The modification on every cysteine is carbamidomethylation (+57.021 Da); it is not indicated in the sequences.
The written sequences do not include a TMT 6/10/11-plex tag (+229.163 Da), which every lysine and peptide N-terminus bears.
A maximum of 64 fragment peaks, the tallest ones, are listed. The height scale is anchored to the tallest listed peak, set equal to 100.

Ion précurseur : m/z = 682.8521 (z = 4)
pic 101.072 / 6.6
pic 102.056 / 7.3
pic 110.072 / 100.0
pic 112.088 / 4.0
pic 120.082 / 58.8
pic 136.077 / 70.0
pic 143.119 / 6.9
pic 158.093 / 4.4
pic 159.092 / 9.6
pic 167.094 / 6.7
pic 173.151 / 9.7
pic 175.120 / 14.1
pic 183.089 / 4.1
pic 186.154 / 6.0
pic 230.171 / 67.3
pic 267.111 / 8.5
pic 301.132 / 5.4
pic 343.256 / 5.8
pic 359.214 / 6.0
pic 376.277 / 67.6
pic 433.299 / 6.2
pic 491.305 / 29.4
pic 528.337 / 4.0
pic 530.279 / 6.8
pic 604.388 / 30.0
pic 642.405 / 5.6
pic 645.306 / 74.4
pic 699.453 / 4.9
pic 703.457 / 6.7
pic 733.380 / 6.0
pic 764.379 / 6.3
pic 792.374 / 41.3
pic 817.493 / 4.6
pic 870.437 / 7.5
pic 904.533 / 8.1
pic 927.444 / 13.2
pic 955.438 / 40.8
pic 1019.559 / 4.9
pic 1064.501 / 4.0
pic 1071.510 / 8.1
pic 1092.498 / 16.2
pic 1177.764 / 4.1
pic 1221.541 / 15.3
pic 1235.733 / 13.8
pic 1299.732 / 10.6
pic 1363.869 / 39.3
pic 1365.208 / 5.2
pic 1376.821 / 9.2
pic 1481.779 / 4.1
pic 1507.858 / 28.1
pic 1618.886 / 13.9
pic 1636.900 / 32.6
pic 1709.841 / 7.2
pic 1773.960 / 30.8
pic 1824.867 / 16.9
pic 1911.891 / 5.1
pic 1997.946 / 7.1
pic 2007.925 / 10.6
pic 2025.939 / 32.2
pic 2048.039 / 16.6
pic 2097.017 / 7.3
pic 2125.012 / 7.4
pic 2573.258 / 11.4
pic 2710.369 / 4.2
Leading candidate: EGNDFYHEMKDSNVLDK (very high)
Mass error: +0.4 ppm | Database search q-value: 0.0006 | Organism: Cupriavidus necator | Neutral mass: 2727.379 Da | Stretches of unproven order: G2-N3
What each peak is:
pic 101.072 / 6.6 <?>
pic 102.056 / 7.3 <immonium E>
pic 110.072 / 100.0 <immonium H>
pic 112.088 / 4.0 <?>
pic 120.082 / 58.8 <immonium F>
pic 136.077 / 70.0 <immonium Y>
pic 143.119 / 6.9 <?>
pic 158.093 / 4.4 <?>
pic 159.092 / 9.6 <?>
pic 167.094 / 6.7 <?>
pic 173.151 / 9.7 <?>
pic 175.120 / 14.1 <?>
pic 183.089 / 4.1 <?>
pic 186.154 / 6.0 <?>
pic 230.171 / 67.3 <intact tag>
pic 267.111 / 8.5 <internal HE>
pic 301.132 / 5.4 <internal YH>
pic 343.256 / 5.8 <?>
pic 359.214 / 6.0 <b1>
pic 376.277 / 67.6 <y1>
pic 433.299 / 6.2 <?>
pic 491.305 / 29.4 <y2>
pic 528.337 / 4.0 <?>
pic 530.279 / 6.8 <b3>
pic 604.388 / 30.0 <y3>
pic 642.405 / 5.6 <?>
pic 645.306 / 74.4 <b4>
pic 699.453 / 4.9 <?>
pic 703.457 / 6.7 <y4>
pic 733.380 / 6.0 <internal EMKD>
pic 764.379 / 6.3 <a5>
pic 792.374 / 41.3 <b5>
pic 817.493 / 4.6 <y5>
pic 870.437 / 7.5 <?>
pic 904.533 / 8.1 <y6>
pic 927.444 / 13.2 <a6>
pic 955.438 / 40.8 <b6>
pic 1019.559 / 4.9 <y7>
pic 1064.501 / 4.0 <a7>
pic 1071.510 / 8.1 <?>
pic 1092.498 / 16.2 <b7>
pic 1177.764 / 4.1 <?>
pic 1221.541 / 15.3 <b8>
pic 1235.733 / 13.8 <?>
pic 1299.732 / 10.6 <?>
pic 1363.869 / 39.3 <?>
pic 1365.208 / 5.2 <?>
pic 1376.821 / 9.2 <y8>
pic 1481.779 / 4.1 <?>
pic 1507.858 / 28.1 <y9>
pic 1618.886 / 13.9 <y10-H2O>
pic 1636.900 / 32.6 <y10>
pic 1709.841 / 7.2 <b10>
pic 1773.960 / 30.8 <y11>
pic 1824.867 / 16.9 <b11>
pic 1911.891 / 5.1 <b12>
pic 1997.946 / 7.1 <a13>
pic 2007.925 / 10.6 <b13-H2O>
pic 2025.939 / 32.2 <b13>
pic 2048.039 / 16.6 <?>
pic 2097.017 / 7.3 <a14>
pic 2125.012 / 7.4 <b14>
pic 2573.258 / 11.4 <?>
pic 2710.369 / 4.2 <?>

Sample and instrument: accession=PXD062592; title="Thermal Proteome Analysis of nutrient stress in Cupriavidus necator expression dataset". Sample: Cupriavidus necator H16. Recorded for this sample: strain: H16; material: cells. The sample was digested using trypsin. Data were collected on Q Exactive. Note that fragments of known charge are reported as if singly charged.